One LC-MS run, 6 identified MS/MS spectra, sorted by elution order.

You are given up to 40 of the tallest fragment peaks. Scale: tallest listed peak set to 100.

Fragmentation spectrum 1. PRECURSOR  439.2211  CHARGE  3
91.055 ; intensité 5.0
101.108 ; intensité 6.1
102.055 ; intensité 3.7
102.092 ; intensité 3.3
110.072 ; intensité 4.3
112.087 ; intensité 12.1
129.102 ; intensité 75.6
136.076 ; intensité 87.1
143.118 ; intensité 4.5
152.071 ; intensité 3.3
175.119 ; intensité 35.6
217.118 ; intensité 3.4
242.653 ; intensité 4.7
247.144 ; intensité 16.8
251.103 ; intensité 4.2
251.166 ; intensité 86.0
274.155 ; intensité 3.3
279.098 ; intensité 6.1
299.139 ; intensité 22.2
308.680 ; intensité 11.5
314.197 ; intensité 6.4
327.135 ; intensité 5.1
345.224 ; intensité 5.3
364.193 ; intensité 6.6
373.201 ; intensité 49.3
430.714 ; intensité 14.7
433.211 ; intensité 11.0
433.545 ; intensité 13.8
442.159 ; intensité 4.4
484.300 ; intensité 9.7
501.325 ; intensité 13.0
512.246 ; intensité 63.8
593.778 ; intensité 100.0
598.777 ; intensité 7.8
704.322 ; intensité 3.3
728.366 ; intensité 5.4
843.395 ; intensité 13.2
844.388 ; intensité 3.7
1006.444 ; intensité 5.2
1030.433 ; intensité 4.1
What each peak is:
| m/z | ion |
|---|---|
| 175.119 | y(1) +R |
| 501.325 | y(4) +GIR |
| 251.166 | y(4)++ |
| 308.680 | y(5)++ +D |
| 373.201 | y(6)++ +E |
| 430.714 | y(7)++ +D |
| 512.246 | y(8)++ +Y |
| 593.778 | y(9)++ +Y |
| 314.197 | y(2)-NH3 |
| 484.300 | y(4)-NH3 |
| 242.653 | y(4)-NH3++ |
| 728.366 | y(6)-NH3 |
| 364.193 | y(6)-H2O++ |
| 843.395 | y(7)-NH3 |
| 274.155 | b(2)-H2O |
| 101.108 | a(1) |
| 433.211 | precursor-NH3+++ |
| 251.103 | internal YD-CO |
| 279.098 | internal YD |
| 299.139 | internal YY-CO |
| 327.135 | internal YY |
| 442.159 | internal YYD |
| 102.055 | immonium E |
| 112.087 | immonium R-NH3 |
| 136.076 | immonium Y |
| 433.545 | precursor-NH3+++ isotope |
Proposed peptides: {"KYYDEDGIRR with an M+1 precursor": 0.99}

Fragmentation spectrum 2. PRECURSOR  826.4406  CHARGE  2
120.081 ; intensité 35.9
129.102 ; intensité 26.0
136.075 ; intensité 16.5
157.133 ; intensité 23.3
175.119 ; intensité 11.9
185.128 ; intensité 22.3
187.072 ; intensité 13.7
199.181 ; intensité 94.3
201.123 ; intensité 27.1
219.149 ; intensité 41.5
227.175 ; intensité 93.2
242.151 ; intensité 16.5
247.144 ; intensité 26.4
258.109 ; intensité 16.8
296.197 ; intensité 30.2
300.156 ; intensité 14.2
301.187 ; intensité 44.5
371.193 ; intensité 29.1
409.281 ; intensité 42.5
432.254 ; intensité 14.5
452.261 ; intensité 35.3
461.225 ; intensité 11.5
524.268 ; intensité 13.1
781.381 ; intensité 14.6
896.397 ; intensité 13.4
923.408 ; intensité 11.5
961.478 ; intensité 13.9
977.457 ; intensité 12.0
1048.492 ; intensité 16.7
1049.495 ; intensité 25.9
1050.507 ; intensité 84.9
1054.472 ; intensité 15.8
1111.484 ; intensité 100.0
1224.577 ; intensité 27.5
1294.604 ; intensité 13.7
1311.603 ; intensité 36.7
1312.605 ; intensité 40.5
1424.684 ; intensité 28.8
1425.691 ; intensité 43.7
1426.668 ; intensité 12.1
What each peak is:
| m/z | ion |
|---|---|
| 524.268 | y(4) |
| 781.381 | y(6) +QE |
| 896.397 | y(7) +D |
| 1054.472 | y(9) +GT |
| 1111.484 | y(10) +G |
| 1224.577 | y(11) +I |
| 1311.603 | y(12) +S |
| 1424.684 | y(13) +L |
| 227.175 | b(2) +II |
| 129.102 | y(1)-H2O |
| 409.281 | b(4)-H2O |
| 199.181 | a(2) |
| 201.123 | internal LS |
| 258.109 | internal QE |
| 120.081 | immonium F |
| 1312.605 | y(12) isotope |
| 1425.691 | y(13) isotope |
Proposed peptides: {"IILSIGGTDQEFETK with an M+1 precursor": 0.99}

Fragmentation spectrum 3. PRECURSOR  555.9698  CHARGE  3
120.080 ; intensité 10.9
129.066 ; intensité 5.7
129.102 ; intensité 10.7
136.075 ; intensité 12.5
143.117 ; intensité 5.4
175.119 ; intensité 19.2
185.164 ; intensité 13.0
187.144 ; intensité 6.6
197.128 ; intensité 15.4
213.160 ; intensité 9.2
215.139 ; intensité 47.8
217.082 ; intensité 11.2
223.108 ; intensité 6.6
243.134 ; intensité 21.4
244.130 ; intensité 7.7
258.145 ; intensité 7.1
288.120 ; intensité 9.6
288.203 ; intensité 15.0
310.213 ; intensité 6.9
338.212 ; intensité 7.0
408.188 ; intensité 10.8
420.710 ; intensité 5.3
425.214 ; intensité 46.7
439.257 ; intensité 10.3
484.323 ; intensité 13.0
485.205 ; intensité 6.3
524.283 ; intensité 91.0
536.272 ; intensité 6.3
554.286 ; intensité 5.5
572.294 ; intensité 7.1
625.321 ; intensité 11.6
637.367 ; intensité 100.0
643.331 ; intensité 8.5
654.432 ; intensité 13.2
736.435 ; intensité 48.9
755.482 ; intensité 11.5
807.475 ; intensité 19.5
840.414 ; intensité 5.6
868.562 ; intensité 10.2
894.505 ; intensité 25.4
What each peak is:
| m/z | ion |
|---|---|
| 175.119 | y(1) +R |
| 425.214 | y(3) +SY |
| 524.283 | y(4) +V |
| 637.367 | y(5) +L |
| 736.435 | y(6) +V |
| 807.475 | y(7) +A |
| 894.505 | y(8) +S |
| 243.134 | b(2) +EL |
| 572.294 | b(5) +LTD |
| 643.331 | b(6) +A |
| 408.188 | y(3)-NH3 |
| 439.257 | b(4)-H2O |
| 554.286 | b(5)-H2O |
| 625.321 | b(6)-H2O |
| 840.414 | b(8)-H2O |
| 215.139 | a(2) |
| 185.164 | internal VL-CO |
| 213.160 | internal VL |
| 217.082 | internal TD |
| 258.145 | internal SAV |
| 288.120 | internal TDA |
| 136.075 | immonium Y |
Proposed peptides: {"ELLTDAQSAVLVSYR with an M+1 precursor": 0.99}

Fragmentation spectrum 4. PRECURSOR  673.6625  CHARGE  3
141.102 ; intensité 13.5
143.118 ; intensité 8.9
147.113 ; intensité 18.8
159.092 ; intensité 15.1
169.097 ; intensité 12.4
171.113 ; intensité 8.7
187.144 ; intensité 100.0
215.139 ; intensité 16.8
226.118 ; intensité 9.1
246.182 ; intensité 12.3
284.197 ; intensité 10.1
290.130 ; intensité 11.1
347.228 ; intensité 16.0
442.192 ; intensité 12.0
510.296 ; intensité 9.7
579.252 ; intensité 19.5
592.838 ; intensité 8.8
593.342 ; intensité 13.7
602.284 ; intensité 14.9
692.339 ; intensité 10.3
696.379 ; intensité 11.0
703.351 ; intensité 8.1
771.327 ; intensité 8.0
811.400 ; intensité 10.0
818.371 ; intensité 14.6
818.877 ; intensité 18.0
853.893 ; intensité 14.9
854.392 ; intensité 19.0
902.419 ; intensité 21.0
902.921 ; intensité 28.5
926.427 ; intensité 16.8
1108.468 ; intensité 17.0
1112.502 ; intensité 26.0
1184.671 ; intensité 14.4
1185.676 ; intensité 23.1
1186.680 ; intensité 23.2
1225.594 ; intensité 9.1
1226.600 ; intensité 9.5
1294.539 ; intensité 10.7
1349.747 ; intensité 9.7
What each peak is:
| m/z | ion |
|---|---|
| 147.113 | y(1) +K |
| 246.182 | y(2) +V |
| 347.228 | y(3) +T |
| 510.296 | y(4) +Y |
| 696.379 | y(5) +W |
| 811.400 | y(6) +D |
| 926.427 | y(7) +D |
| 1112.502 | y(8) +W |
| 1225.594 | y(9) +L |
| 818.371 | y(13)++ |
| 853.893 | y(14)++ +A |
| 902.419 | y(15)++ +P |
| 215.139 | b(2) +TI |
| 187.144 | a(2) |
| 284.197 | a(3) |
| 141.102 | internal PA-CO |
| 169.097 | internal PA |
| 442.192 | internal PATGD |
| 579.252 | internal PATGDH |
| 159.092 | immonium W |
| 818.877 | y(13)++ isotope |
| 854.392 | y(14)++ isotope |
| 902.921 | y(15)++ isotope |
| 1226.600 | y(9) isotope |
Proposed peptides: {"TIPATGDHLWDDWYTVK with an M+1 precursor": 0.99}

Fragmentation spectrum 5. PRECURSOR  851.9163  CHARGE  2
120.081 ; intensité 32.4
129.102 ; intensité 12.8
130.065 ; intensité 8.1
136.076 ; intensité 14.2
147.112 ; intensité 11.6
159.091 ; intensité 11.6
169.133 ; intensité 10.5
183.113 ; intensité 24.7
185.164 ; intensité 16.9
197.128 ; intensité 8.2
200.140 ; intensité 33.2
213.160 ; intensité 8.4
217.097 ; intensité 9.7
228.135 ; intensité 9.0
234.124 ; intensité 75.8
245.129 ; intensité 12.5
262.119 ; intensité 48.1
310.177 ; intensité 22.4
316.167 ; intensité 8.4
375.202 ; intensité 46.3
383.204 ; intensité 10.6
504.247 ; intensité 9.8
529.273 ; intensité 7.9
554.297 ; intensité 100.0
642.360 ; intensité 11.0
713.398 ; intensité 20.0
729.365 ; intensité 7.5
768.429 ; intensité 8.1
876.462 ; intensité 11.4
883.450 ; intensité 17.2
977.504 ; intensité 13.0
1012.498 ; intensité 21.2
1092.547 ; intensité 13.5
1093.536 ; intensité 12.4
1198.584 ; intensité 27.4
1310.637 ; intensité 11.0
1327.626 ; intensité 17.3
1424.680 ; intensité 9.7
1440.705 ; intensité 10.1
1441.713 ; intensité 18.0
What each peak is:
| m/z | ion |
|---|---|
| 147.112 | y(1) +K |
| 310.177 | y(2) +Y |
| 554.297 | y(4) +PF |
| 768.429 | y(6) +TL |
| 883.450 | y(7) +D |
| 1012.498 | y(8) +E |
| 1198.584 | y(9) +W |
| 1327.626 | y(10) +E |
| 1440.705 | y(11) +L |
| 262.119 | b(2) +NF |
| 375.202 | b(3) +L |
| 504.247 | b(4) +E |
| 129.102 | y(1)-H2O |
| 234.124 | a(2) |
| 245.129 | internal PF |
| 120.081 | immonium F |
| 136.076 | immonium Y |
| 159.091 | immonium W |
| 1441.713 | y(11) isotope |
Proposed peptides: {"NFLEWEDTLPFYK with an M+1 precursor": 0.99}

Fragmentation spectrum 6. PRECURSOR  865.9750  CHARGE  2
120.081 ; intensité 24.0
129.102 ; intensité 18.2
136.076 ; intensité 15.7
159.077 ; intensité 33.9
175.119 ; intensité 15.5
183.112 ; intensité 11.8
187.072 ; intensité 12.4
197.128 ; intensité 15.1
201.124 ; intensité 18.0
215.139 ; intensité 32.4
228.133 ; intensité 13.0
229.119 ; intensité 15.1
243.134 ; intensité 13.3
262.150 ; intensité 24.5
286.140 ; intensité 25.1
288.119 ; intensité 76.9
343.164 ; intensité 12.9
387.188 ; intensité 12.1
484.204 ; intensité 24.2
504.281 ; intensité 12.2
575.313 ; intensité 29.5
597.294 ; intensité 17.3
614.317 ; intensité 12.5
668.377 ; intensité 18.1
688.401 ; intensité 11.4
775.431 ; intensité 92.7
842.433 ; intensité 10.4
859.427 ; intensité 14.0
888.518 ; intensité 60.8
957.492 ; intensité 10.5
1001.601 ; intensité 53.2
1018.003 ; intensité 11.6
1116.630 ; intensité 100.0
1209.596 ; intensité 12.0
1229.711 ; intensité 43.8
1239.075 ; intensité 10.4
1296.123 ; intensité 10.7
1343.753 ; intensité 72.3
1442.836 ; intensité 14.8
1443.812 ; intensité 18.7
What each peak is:
| m/z | ion |
|---|---|
| 175.119 | y(1) +R |
| 262.150 | y(2) +S |
| 504.281 | y(4) +LE |
| 575.313 | y(5) +A |
| 688.401 | y(6) +L |
| 775.431 | y(7) +S |
| 888.518 | y(8) +I |
| 1001.601 | y(9) +L |
| 1116.630 | y(10) +D |
| 1229.711 | y(11) +L |
| 1343.753 | y(12) +N |
| 1442.836 | y(13) +V |
| 159.077 | b(2) +TG |
| 288.119 | b(3) +E |
| 387.188 | b(4) +V |
| 614.317 | b(6) +NL |
| 842.433 | b(8) +DL |
| 484.204 | b(5)-NH3 |
| 597.294 | b(6)-NH3 |
| 183.112 | internal IS-H2O |
| 187.072 | internal GE |
| 201.124 | internal IS |
| 215.139 | internal LE-CO |
| 228.133 | internal NL |
| 229.119 | internal EV |
| 243.134 | internal LE |
| 286.140 | internal GEV |
| 343.164 | internal EVN |
Proposed peptides: {"TGEVNLDLISLALESR with an M+1 precursor": 0.99}

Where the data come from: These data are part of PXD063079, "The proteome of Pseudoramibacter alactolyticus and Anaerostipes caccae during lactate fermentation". Organisms in this study: Anaerostipes caccae and Pseudoramibacter alactolyticus. Proteomics of the chain-elongating bacteria Pseudoramibacter alactolyticus and Anaerostipes caccae grown on lactate with added acetate. For P. alactolyticus, the effect of leaving out acetate on the soluble proteome was also tested by comparing cultures grown on lactate with and without acetate. Sample details: material: cells; time: mid-exponential phase. Peptides were generated by digestion with trypsin. Instrument: Q Exactive; fragmentation: HCD.